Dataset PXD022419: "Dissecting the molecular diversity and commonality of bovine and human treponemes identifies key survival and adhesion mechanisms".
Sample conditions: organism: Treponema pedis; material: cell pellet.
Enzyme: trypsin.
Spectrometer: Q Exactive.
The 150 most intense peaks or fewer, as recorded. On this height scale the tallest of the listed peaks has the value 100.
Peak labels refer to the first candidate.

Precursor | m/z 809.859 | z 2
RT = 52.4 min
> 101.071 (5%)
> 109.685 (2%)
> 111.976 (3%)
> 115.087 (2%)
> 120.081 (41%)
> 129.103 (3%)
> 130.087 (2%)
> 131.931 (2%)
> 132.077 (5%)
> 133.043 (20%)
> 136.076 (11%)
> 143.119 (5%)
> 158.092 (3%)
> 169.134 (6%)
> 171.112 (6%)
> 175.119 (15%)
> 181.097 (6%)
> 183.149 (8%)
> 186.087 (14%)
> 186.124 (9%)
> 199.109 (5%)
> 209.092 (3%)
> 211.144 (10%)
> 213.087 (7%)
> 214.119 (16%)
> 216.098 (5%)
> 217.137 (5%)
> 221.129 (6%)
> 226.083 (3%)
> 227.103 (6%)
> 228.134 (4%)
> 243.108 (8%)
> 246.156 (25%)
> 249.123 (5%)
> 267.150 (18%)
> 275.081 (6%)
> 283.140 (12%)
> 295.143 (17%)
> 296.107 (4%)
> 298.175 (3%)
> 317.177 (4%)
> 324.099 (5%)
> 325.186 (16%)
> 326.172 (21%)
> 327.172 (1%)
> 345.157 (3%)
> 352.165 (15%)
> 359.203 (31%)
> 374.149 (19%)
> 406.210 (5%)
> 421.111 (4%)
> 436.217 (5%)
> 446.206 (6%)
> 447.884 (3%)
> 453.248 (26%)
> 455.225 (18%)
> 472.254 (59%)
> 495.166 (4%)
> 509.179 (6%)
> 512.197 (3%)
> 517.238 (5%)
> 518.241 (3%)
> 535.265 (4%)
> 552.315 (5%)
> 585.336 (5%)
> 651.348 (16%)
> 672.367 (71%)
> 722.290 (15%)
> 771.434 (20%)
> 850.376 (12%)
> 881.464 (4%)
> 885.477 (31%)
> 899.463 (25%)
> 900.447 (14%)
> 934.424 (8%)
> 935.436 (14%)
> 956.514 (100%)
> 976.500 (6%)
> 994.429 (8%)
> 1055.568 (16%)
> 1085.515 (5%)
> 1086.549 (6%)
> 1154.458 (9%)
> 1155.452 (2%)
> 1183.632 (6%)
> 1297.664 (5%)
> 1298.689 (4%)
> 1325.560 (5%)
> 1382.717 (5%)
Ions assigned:
406.21,y3+
850.38,y7+
994.43,y9+
1154.46,y10+
295.14,b2+
352.17,b3+
129.10,y1-H2O+
130.09,y1-NH3+
517.24,y4-H2O+
267.15,a2+
120.08,immonium F
133.04,immonium C(cam)
518.24,y4-H2O+ isotope
1155.45,y10+ isotope
Top candidate: FFGIC[Carbamidomethyl]GSPSMEC[Carbamidomethyl]VK
Estimated probability: 90%
PTMs: carbamidomethylation on C5 and carbamidomethylation on C12
Elemental formula: C70H107N17O21S3
Matched intensity: 16%
Bonds covered: 6 of 13
Observed mass: 1617.703 Da
Residues whose order the peaks leave open: G6-S7, P8-E11, C12-K14
Probable co-eluting peptide: VNC[Carbamidomethyl]YGQPTPLNQVANVSIPEAR/3 at m/z 809.74, with y1+ 175.12, b2+ 214.12, y2+ 246.16, b3+ 374.15, y5+ 585.34, y6+ 672.37, b6+ 722.29, y7+ 771.43, y8+ 885.48, y9+ 956.51, y11+ 1183.63